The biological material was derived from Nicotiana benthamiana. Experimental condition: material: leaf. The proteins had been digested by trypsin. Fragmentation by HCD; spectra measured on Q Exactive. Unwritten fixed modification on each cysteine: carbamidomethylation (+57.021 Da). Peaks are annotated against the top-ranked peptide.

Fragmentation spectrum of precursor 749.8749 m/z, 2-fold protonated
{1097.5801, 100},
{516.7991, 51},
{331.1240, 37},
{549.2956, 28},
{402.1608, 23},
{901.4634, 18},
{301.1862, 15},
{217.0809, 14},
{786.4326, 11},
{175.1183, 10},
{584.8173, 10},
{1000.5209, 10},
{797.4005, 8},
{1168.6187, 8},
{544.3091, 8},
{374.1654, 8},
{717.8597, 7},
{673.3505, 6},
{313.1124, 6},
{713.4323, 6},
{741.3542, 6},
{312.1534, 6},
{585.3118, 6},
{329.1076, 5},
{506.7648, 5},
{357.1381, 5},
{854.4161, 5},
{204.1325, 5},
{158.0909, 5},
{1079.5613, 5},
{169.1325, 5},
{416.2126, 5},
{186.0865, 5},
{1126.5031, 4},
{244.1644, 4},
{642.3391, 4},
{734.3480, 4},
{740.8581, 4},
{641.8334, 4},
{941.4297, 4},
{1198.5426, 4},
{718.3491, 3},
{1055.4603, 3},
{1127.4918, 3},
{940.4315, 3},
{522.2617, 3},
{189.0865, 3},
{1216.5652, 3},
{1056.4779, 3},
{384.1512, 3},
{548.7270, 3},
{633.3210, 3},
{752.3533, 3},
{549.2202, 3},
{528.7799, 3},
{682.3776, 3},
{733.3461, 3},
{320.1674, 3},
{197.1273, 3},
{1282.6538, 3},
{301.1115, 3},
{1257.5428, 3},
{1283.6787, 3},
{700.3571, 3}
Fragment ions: {"1097.5801": "y10", "331.1240": "b3", "549.2956": "y10^2+", "402.1608": "b4", "901.4634": "y8", "301.1862": "y3", "217.0809": "b2", "786.4326": "y7", "584.8173": "y11^2+", "1000.5209": "y9", "1168.6187": "y11", "544.3091": "y5", "374.1654": "a4", "673.3505": "y6", "313.1124": "b3-H2O", "741.3542": "precursor-NH3^2+", "312.1534": "PVD internal", "158.0909": "NA-CO internal", "1079.5613": "y10-H2O", "169.1325": "PV-CO internal", "416.2126": "y4", "186.0865": "NA internal", "244.1644": "y2", "642.3391": "y12^2+ M+1", "740.8581": "precursor-H2O^2+", "641.8334": "y12^2+", "189.0865": "a2", "384.1512": "b4-H2O", "633.3210": "y12-NH3^2+", "682.3776": "PVDLEK internal", "197.1273": "PV internal", "1282.6538": "y12", "301.1115": "DNA internal"}
Suggested sequence: TDNAPVDLEKDGPK [firm]
Mods: none; Elemental formula: C63H103N17O25; Error: +2.8 ppm; Intensity explained: 68%; Cleavages seen: 11 of 13; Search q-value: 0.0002; Observed mass: 1497.735 Da; Residues the ladder does not order: T1-D2, P13-K14